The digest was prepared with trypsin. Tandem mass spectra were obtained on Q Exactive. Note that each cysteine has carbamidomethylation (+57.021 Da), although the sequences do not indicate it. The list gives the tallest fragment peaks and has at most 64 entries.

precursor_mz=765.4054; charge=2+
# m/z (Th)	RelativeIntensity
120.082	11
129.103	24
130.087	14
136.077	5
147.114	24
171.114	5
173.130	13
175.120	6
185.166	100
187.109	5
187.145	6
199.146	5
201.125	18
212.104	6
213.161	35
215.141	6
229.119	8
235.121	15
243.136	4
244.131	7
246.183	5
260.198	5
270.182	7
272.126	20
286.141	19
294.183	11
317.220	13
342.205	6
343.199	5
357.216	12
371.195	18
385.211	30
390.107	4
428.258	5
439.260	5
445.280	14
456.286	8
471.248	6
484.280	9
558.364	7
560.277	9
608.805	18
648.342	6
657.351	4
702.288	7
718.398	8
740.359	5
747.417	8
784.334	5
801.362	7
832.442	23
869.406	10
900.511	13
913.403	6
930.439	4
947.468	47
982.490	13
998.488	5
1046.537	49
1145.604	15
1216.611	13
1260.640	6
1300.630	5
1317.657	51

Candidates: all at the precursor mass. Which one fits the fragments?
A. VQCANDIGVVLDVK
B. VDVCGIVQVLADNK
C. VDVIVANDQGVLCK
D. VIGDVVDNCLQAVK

(D)
Ion types: b and y; matched: 3 for A, 1 for B, 1 for C and 16 for D.

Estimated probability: 0.99
Peak assignments: 129.10 y1-H2O+, 130.09 y1-NH3+, 147.11 y1+, 171.11 int(IG), 185.17 a2+, 199.15 int(VV), 213.16 b2+, 246.18 y2+, 270.18 b3+, 272.13 int(GDV), 286.14 int(IGD), 317.22 y3+, 357.22 a4+, 371.20 int(GDVV), 385.21 b4+, 428.26 y4-NH3+, 445.28 y4+, 456.29 a5+, 484.28 b5+, 558.36 y5+, 718.40 y6+, 832.44 y7+, 930.44 y8-NH3+, 947.47 y8+, 1046.54 y9+, 1145.60 y10+, 1260.64 y11+, 1300.63 y12-NH3+, 1317.66 y12+